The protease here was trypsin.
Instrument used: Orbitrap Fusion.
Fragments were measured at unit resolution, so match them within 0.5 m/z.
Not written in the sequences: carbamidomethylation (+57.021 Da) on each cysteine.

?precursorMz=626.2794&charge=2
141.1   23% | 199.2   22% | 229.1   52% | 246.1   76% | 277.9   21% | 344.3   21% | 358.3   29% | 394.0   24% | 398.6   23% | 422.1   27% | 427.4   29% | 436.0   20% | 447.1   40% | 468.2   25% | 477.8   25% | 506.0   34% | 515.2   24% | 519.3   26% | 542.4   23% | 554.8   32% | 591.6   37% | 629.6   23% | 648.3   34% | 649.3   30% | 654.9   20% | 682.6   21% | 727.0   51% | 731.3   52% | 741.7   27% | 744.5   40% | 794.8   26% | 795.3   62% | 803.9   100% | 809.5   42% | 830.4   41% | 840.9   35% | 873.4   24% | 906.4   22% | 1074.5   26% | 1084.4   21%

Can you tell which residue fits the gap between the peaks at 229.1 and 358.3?
Taking the difference yields 129.2, in agreement with glutamate (E), residue mass 129.0.

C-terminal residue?
That is arginine (R).

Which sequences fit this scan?
IDEVM(+15.99)ESADAR, secure, 99%

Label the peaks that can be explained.
b2 229.1
y2 246.1
b3 358.3
y7 2+ 398.6
y5 519.3
y6 648.3
y7 795.3
b8-H2O 873.4

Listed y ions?
y2, y5, y6 and y7.